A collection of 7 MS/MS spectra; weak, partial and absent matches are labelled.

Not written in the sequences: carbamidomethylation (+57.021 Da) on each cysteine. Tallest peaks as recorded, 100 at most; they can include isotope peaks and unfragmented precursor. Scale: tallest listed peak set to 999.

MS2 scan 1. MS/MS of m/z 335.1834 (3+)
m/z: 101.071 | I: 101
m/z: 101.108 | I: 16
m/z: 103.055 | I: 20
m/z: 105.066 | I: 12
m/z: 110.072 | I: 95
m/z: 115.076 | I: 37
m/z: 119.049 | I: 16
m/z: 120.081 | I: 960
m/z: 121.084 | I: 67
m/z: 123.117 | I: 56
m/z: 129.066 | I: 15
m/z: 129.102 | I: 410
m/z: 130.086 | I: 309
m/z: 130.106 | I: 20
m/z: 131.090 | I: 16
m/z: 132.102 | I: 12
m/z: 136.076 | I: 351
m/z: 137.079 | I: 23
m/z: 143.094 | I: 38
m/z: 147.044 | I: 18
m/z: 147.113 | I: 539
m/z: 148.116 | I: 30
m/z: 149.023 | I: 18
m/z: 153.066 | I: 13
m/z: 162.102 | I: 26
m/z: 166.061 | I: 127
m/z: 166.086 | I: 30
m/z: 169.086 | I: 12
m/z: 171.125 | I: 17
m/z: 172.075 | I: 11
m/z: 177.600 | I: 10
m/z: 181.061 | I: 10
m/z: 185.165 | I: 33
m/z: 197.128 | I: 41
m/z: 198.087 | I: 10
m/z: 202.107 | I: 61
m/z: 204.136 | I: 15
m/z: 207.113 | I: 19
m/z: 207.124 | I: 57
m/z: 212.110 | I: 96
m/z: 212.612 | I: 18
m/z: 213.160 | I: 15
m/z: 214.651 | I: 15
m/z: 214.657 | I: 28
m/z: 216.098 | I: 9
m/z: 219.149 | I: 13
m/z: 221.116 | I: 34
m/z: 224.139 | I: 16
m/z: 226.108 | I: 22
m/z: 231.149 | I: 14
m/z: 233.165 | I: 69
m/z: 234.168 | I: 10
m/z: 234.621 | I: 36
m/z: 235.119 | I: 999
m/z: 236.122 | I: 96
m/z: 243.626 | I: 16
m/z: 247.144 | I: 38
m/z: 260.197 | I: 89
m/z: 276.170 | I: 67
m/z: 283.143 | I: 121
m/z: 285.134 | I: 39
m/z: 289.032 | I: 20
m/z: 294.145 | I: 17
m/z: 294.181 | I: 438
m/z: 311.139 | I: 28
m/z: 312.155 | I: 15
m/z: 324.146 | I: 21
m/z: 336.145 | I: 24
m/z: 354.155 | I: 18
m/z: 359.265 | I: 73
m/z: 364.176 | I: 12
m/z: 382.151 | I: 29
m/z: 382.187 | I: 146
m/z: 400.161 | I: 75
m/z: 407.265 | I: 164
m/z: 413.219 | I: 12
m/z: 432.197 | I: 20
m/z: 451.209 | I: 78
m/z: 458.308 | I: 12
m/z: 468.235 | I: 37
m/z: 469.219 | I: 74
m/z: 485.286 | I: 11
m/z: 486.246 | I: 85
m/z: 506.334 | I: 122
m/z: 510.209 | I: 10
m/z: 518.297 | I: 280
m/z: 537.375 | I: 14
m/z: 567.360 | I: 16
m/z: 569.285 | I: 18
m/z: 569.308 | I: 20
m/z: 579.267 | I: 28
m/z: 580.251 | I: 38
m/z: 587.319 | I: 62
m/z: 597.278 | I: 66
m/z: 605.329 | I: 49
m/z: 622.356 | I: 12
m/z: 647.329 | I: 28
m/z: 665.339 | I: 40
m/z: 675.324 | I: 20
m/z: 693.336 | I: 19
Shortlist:
1. PHFSQLFK [0.99]
PTMs: none
Theoretical neutral mass: 1002.5287 Da
Matched intensity: 68%
Residues whose order the peaks leave open: P1-H2
What each peak is:
101.071	Q immonium
101.108	K immonium
110.072	H immonium
120.081	F immonium
121.084	F immonium M+1
129.102	y1-H2O
130.086	y1-NH3
130.106	y1-H2O M+1
131.090	y1-NH3 M+1
147.113	y1
148.116	y1 M+1
198.087	int. SQ-H2O
204.136	y3^2
207.124	a2
216.098	int. SQ
226.108	b4-H2O^2
235.119	b2
236.122	b2 M+1
276.170	y2-H2O
285.134	int. HF
294.181	y2
364.176	b3-H2O
382.187	b3
407.265	y3
451.209	b4-H2O
469.219	b4
518.297	y4-NH3
569.285	a5
579.267	b5-H2O
580.251	b5-NH3
597.278	b5
605.329	y5-NH3
622.356	y5
693.336	b6-NH3

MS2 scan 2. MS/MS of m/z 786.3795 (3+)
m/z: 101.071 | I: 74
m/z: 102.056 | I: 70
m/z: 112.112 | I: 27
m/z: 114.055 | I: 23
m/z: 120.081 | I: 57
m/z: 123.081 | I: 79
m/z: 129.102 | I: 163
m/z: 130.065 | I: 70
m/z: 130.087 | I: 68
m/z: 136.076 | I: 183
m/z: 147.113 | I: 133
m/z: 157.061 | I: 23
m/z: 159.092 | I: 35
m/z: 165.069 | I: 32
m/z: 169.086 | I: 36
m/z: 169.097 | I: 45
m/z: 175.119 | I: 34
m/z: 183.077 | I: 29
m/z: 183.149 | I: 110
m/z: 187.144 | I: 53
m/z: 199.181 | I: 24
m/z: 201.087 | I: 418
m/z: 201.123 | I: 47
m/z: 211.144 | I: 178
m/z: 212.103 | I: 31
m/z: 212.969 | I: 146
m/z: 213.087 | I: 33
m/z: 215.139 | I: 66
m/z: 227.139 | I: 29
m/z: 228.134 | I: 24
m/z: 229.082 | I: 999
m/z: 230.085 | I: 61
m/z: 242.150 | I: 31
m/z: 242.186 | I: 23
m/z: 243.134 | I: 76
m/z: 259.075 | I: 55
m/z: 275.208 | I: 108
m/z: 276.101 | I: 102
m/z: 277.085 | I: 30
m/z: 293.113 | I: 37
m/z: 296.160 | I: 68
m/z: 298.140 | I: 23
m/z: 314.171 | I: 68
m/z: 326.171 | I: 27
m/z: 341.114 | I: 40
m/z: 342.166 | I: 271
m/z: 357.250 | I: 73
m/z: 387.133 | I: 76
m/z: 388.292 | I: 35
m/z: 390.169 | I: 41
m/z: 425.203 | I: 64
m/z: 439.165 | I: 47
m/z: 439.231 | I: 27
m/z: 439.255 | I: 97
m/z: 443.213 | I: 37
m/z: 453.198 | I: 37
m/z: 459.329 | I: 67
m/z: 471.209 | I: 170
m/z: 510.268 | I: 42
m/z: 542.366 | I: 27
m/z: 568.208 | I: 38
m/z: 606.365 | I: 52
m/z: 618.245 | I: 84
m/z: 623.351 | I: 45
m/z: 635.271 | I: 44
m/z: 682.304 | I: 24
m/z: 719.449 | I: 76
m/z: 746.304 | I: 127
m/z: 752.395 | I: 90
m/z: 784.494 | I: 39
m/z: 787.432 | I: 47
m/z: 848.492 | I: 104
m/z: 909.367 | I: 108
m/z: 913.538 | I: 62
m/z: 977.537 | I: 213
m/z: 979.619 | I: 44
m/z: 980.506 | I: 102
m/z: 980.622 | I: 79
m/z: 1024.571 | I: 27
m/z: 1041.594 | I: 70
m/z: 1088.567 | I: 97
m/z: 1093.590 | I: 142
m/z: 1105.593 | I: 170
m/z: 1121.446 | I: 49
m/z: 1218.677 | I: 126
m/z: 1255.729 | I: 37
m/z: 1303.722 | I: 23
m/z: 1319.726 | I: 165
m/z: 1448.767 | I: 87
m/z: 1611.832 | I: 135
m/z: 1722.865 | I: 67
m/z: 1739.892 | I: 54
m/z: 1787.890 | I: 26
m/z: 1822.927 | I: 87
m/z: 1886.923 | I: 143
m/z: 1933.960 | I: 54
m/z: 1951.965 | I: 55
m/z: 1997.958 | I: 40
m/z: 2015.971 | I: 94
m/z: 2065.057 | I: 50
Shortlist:
1. [Acetyl]-SDLEMQYETLQEELM[Oxidation]ALKK [0.70]
What each peak is:
101.071	Q immonium
102.056	a1
129.102	y1-H2O
130.087	y1-NH3
136.076	Y immonium
147.113	y1
275.208	y2
388.292	y3
390.169	int. ELM[Oxidation]
459.329	y4
542.366	y5-CH4SO
606.365	y5
618.245	b5
719.449	y6
746.304	b6
784.494	y7-CH4SO
848.492	y7
909.367	b7
913.538	y8-CH4SO
977.537	y8
1041.594	y9-CH4SO
1088.567	y9-NH3
1105.593	y9
1121.446	b9-H2O
1218.677	y10
1255.729	y11-CH4SO
1319.726	y11
1448.767	y12
1611.832	y13
1722.865	y14-NH3
1739.892	y14

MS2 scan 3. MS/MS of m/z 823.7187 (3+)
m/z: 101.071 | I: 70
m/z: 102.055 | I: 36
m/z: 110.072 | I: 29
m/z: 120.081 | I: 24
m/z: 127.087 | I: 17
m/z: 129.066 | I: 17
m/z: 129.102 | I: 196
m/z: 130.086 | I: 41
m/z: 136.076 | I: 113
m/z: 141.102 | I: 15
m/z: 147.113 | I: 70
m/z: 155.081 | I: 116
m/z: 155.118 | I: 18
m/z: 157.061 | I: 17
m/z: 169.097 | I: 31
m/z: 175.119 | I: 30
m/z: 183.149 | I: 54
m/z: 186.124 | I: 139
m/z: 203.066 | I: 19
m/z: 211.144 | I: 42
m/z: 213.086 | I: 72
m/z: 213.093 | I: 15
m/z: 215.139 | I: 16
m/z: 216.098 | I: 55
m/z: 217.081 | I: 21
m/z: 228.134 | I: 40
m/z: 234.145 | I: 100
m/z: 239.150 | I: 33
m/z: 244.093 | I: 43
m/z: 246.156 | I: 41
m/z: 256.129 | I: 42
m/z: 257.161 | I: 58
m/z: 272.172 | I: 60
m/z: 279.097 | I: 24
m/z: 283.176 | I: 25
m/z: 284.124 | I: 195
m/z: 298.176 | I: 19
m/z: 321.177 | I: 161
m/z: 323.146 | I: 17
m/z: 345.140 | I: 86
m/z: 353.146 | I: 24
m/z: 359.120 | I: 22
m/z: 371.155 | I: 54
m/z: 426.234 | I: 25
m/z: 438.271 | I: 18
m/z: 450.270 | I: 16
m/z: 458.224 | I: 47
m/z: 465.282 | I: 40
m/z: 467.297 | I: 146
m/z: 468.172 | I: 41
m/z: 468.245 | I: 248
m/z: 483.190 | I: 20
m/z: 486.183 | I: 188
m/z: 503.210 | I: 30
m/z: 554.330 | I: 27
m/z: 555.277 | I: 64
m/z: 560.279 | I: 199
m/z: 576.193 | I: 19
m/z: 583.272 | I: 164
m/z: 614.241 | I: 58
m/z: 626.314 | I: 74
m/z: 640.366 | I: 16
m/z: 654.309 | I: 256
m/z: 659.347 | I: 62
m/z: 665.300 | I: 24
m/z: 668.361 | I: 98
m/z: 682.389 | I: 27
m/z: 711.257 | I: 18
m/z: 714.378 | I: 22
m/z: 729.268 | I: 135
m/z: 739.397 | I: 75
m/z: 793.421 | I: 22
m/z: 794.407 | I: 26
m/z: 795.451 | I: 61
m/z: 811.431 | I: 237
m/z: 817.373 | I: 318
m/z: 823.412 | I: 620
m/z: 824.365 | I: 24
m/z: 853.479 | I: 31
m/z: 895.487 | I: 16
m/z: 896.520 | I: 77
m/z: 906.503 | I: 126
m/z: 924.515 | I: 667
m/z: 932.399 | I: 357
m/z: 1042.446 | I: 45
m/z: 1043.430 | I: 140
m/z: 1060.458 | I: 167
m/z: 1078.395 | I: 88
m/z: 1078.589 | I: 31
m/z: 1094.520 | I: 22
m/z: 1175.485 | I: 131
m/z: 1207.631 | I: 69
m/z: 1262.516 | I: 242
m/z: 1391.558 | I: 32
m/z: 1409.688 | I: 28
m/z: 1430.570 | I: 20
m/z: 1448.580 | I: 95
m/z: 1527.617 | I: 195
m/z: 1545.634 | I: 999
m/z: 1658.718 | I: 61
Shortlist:
1. GKAPISQQ[Deamidated]LPGESDQDYADFSSK [0.95]
PTMs: deamidation on Q8
Theoretical neutral mass: 2468.1343 Da
Matched intensity: 77%
Residues whose order the peaks leave open: G1-K2, P4-I5
What each peak is:
101.071	Q immonium
102.055	E immonium
120.081	b3-H2O^2
127.087	int. PG-CO
129.102	y1-H2O
130.086	y1-NH3
136.076	Y immonium
147.113	y1
155.081	int. PG
169.097	b2-NH3
183.149	int. PI-CO
186.124	b2
203.066	int. SD
211.144	int. PI
216.098	int. SQ
217.081	int. ES
234.145	y2
239.150	b3-H2O
244.093	int. DQ
257.161	b3
279.097	int. DY
284.124	int. PGE
298.176	int. PIS
321.177	y3
345.140	int. SQQ[Deamidated]
359.120	int. DQD
371.155	int. PGES
426.234	int. PISQ
450.270	b5-NH3
458.224	int. ISQQ[Deamidated]
467.297	b5
468.245	y4
486.183	int. PGESD
554.330	b6
555.277	int. PISQQ[Deamidated]
583.272	y5
614.241	int. PGESDQ
654.309	y6
668.361	int. PISQQ[Deamidated]L
682.389	b7
793.421	b8-H2O
794.407	b8-NH3
811.431	b8
817.373	y7
896.520	a9
906.503	b9-H2O
924.515	b9
932.399	y8
1042.446	y9-H2O
1043.430	y9-NH3
1060.458	y9
1078.589	b11
1175.485	y10
1207.631	b12
1262.516	y11
1391.558	y12
1409.688	b14
1430.570	y13-H2O
1448.580	y13
1527.617	y14-H2O
1545.634	y14
1658.718	y15

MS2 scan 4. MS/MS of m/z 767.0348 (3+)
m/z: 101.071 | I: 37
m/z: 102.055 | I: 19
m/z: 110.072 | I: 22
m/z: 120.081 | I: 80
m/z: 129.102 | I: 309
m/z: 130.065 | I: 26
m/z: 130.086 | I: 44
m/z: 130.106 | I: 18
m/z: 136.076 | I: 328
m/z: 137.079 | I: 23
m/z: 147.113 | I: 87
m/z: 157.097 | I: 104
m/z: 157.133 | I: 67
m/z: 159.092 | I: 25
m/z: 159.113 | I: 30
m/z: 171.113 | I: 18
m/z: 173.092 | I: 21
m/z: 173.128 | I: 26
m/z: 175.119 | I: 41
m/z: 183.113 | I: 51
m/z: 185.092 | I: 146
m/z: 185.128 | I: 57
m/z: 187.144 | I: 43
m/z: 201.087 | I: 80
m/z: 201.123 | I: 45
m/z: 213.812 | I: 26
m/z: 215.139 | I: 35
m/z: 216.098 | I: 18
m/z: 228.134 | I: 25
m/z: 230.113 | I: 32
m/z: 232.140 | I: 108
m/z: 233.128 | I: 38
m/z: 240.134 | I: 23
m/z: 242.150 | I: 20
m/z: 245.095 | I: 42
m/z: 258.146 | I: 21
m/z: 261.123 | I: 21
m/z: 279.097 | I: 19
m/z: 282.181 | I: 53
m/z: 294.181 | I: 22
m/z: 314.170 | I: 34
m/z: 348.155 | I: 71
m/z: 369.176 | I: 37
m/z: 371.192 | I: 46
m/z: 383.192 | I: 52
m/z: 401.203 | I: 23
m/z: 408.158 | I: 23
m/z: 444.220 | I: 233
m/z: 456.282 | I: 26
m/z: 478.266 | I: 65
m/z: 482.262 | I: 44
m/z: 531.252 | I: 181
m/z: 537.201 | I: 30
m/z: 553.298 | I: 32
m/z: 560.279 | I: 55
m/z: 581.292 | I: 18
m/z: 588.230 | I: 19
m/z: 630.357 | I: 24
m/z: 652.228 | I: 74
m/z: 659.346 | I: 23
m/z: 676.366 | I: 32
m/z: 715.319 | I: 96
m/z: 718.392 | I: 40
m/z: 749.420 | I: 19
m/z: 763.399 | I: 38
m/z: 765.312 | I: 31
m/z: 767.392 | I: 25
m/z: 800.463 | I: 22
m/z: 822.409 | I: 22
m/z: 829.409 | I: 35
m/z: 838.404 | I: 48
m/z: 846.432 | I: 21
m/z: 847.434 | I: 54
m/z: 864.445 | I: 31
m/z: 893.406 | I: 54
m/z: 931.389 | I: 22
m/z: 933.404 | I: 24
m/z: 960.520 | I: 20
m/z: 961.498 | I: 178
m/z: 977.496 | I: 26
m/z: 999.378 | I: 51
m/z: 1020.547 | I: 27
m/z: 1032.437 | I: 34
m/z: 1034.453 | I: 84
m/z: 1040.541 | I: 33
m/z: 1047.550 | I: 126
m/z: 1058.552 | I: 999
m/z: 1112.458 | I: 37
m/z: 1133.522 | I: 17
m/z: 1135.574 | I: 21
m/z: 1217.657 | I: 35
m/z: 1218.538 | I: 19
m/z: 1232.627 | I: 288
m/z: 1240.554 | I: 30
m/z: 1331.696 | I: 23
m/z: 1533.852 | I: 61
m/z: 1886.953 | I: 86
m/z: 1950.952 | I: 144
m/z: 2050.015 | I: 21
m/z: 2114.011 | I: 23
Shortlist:
1. SPYPM[Oxidation]YEDLKPPTSPTPSFK with an M+1 precursor [0.95]
2. SPYP[Oxidation]MYEDLKPPTSPTPSFK with an M+1 precursor [0.05]
Positional isomers that this scan does not fully resolve.
PTMs: oxidation on M5
Theoretical neutral mass: 2297.0926 Da
Matched intensity: 54%
Residues whose order the peaks leave open: S1-P2, P4-D8, P15-T16, P17-S18
What each peak is for the first candidate:
102.055	E immonium
120.081	F immonium
129.102	y1-H2O
130.086	y1-NH3
130.106	y1-H2O M+1
136.076	Y immonium
137.079	Y immonium M+1
147.113	y1
157.097	a2
185.092	b2
233.128	int. PY-CO
245.095	int. PM[Oxidation]
261.123	int. PY
294.181	y2
348.155	b3
383.192	int. PPTS
408.158	int. YPM[Oxidation]
478.266	y4
537.201	int. PM[Oxidation]YE
581.292	int. PPTSPT
652.228	int. PM[Oxidation]YED
659.346	y6-NH3
676.366	y6
763.399	y7
765.312	int. PM[Oxidation]YEDL
846.432	y8-H2O
847.434	y8-H2O M+1
864.445	y8
961.498	y9
999.378	b8
1040.541	y10-H2O
1058.552	y10
1112.458	b9
1240.554	b10
1886.953	y17-CH4SO
1950.952	y17
2050.015	y18-CH4SO
2114.011	y18

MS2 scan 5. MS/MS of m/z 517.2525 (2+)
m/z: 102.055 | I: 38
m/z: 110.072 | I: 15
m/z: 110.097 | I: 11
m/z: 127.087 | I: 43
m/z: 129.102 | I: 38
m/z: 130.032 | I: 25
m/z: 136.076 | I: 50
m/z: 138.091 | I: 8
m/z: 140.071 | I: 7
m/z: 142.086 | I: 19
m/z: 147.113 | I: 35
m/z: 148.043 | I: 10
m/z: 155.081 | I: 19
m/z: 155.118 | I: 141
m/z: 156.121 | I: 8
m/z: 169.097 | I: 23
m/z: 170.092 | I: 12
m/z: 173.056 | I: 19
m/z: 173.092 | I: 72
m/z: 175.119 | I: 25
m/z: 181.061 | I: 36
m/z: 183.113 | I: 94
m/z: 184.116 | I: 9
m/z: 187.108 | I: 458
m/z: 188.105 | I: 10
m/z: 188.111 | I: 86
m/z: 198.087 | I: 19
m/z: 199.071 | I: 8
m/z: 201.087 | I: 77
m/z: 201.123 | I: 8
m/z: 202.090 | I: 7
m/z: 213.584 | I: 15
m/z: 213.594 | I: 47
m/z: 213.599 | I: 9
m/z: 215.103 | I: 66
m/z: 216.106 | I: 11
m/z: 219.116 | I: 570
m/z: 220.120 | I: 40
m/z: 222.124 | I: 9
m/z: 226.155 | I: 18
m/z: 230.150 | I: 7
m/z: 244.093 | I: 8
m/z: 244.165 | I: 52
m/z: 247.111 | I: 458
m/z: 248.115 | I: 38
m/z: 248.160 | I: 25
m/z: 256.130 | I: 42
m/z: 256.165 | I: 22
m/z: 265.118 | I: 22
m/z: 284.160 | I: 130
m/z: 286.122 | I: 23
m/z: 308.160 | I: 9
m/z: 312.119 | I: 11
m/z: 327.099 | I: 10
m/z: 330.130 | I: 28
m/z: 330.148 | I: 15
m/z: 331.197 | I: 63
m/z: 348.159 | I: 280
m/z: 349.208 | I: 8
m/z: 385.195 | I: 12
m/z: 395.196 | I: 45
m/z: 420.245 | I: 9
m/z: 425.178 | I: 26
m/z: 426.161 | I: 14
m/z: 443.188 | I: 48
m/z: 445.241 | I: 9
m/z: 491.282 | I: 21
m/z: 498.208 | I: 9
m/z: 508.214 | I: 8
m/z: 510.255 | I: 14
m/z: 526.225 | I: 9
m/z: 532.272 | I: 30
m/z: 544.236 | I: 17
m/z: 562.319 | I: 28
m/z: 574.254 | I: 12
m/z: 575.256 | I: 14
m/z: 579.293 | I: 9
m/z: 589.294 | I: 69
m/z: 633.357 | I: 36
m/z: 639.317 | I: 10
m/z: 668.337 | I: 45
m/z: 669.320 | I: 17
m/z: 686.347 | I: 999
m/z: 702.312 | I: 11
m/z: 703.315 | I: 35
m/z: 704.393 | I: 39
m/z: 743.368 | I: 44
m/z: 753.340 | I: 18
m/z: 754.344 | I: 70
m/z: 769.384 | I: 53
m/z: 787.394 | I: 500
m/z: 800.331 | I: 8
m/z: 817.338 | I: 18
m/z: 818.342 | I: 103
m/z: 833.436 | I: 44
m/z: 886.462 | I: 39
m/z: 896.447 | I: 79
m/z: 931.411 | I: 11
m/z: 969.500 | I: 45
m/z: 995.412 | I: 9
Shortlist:
1. M[Oxidation]VTPGSNSPK [0.99]
PTMs: oxidation on M1
Theoretical neutral mass: 1032.4910 Da
Matched intensity: 62%
Residues whose order the peaks leave open: none
What each peak is:
127.087	int. PG-CO
129.102	y1-H2O
147.113	y1
155.081	int. PG
183.113	b2-CH4SO
184.116	b2-CH4SO M+1
201.123	int. VT
219.116	a2
220.120	a2 M+1
226.155	y2-H2O
244.165	y2
247.111	b2
248.115	b2 M+1
256.130	int. TPG
284.160	b3-CH4SO
330.148	b3-H2O
331.197	y3
348.159	b3
385.195	y8-H2O^2
443.188	int. PGSNS
445.241	y4
532.272	y5
589.294	y6
668.337	y7-H2O
669.320	y7-NH3
686.347	y7
769.384	y8-H2O
787.394	y8
886.462	y9

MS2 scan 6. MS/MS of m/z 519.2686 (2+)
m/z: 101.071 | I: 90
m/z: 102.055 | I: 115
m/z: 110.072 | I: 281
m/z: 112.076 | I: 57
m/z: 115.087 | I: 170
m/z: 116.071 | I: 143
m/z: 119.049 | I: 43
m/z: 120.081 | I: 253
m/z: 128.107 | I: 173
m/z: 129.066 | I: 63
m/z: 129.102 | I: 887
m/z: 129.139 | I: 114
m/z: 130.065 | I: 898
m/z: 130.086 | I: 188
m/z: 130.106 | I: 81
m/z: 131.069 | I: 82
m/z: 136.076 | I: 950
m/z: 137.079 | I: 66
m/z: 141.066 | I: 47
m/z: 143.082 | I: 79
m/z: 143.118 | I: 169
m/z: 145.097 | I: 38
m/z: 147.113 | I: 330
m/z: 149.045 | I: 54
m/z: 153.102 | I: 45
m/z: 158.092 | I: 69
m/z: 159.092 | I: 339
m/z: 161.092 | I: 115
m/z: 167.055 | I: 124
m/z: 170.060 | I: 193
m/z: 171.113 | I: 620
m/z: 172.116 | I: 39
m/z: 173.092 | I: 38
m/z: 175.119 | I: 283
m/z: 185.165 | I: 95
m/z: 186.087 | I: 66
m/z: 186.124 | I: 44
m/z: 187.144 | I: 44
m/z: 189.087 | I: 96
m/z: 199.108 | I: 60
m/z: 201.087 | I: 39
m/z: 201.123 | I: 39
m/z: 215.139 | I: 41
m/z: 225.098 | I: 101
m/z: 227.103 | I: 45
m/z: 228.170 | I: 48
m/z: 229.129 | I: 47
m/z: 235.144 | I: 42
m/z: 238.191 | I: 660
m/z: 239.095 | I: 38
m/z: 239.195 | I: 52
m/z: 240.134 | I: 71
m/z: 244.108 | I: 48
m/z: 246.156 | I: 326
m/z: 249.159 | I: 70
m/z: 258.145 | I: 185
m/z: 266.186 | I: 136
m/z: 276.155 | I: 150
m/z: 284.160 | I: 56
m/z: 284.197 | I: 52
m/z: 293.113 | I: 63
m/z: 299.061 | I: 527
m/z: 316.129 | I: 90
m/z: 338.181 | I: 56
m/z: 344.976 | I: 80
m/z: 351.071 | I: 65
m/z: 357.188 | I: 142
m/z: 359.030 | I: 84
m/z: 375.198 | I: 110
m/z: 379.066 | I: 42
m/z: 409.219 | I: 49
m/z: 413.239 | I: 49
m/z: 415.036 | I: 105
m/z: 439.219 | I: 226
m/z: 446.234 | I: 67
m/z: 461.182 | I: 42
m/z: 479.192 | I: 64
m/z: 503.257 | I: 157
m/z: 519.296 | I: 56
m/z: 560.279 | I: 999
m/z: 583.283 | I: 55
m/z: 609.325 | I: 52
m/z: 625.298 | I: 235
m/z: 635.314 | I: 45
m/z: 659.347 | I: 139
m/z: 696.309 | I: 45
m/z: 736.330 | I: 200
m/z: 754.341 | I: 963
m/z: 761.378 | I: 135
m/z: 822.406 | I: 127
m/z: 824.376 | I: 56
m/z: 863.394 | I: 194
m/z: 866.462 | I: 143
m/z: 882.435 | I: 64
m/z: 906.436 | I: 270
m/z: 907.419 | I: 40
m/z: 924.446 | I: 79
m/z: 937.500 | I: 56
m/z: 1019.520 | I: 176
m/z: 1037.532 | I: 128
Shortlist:
1. [Acetyl]-KLEWYEK [0.85]
PTMs: acetylation on the N-terminus
Theoretical neutral mass: 1036.5229 Da
Matched intensity: 38%
Residues whose order the peaks leave open: none
What each peak is:
102.055	E immonium
129.102	y1-H2O
130.086	y1-NH3
136.076	Y immonium
137.079	Y immonium M+1
143.118	a1
147.113	y1
159.092	W immonium
171.113	b1
172.116	b1 M+1
258.145	y2-H2O
266.186	b2-H2O
276.155	y2
284.197	b2
413.239	b3
439.219	y3
461.182	int. EWY-H2O
479.192	int. EWY
625.298	y4
736.330	y5-H2O
754.341	y5
1037.532	prec

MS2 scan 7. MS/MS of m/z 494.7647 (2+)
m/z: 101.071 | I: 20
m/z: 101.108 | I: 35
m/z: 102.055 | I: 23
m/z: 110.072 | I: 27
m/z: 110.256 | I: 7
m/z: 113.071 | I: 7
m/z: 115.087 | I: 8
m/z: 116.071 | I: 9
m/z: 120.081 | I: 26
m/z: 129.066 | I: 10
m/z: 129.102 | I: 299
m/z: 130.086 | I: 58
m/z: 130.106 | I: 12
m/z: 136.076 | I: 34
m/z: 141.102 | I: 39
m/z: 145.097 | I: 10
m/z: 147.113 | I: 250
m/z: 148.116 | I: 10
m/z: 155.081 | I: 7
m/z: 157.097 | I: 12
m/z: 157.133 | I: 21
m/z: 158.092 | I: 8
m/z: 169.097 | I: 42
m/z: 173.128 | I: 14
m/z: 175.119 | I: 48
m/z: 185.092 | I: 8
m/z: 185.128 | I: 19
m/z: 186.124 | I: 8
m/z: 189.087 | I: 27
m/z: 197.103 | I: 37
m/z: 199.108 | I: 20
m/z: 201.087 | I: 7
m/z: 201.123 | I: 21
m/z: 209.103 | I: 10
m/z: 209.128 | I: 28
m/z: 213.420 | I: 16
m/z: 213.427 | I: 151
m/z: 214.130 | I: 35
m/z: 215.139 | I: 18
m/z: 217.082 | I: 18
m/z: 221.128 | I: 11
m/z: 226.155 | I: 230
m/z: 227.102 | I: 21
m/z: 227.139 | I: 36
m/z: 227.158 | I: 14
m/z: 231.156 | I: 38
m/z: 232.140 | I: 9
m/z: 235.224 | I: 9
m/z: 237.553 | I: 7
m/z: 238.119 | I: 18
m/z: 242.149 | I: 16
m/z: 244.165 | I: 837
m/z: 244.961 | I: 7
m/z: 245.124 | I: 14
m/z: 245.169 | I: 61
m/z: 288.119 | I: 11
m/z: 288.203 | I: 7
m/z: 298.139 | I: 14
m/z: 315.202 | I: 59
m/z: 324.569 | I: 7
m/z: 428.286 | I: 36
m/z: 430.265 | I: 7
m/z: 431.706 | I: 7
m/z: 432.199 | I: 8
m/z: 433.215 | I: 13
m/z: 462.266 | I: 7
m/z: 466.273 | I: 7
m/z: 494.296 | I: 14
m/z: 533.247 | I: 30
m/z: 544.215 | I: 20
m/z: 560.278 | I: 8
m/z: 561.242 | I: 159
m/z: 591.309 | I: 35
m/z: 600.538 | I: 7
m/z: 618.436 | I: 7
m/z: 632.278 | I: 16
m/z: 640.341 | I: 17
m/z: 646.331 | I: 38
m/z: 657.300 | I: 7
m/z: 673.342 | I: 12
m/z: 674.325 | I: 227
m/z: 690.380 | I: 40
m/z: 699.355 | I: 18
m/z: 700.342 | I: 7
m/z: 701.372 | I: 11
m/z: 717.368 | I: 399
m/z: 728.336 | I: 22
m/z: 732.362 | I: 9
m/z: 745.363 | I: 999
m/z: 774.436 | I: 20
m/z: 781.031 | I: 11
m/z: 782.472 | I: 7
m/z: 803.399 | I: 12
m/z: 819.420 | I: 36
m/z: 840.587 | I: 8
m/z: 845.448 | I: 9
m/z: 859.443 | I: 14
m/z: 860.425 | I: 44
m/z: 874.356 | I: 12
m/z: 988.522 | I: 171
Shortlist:
1. GRW[Dioxidation]ELAPK [0.90]
PTMs: dioxidation on W3
Theoretical neutral mass: 987.5138 Da
Matched intensity: 78%
Residues whose order the peaks leave open: G1-R2
What each peak is:
101.108	K immonium
102.055	E immonium
129.102	y1-H2O
130.086	y1-NH3
130.106	y1-H2O M+1
141.102	int. AP-CO
147.113	y1
148.116	y1 M+1
157.133	int. LA-CO
169.097	int. AP
185.128	int. LA
197.103	b2-NH3
214.130	b2
226.155	y2-H2O
227.139	y2-NH3
227.158	y2-H2O M+1
244.165	y2
245.169	y2 M+1
315.202	y3
428.286	y4
432.199	b3
533.247	a4
544.215	b4-NH3
561.242	b4
646.331	a5
657.300	b5-NH3
674.325	b5
717.368	a6
728.336	b6-NH3
745.363	b6
988.522	prec

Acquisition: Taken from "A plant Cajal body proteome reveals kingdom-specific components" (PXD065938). Sample organism: Nicotiana benthamiana. Proteins were subjected to digestion with trypsin. These are deconvoluted peaks, so an ion of higher charge, the precursor included, can appear at its 1+ m/z.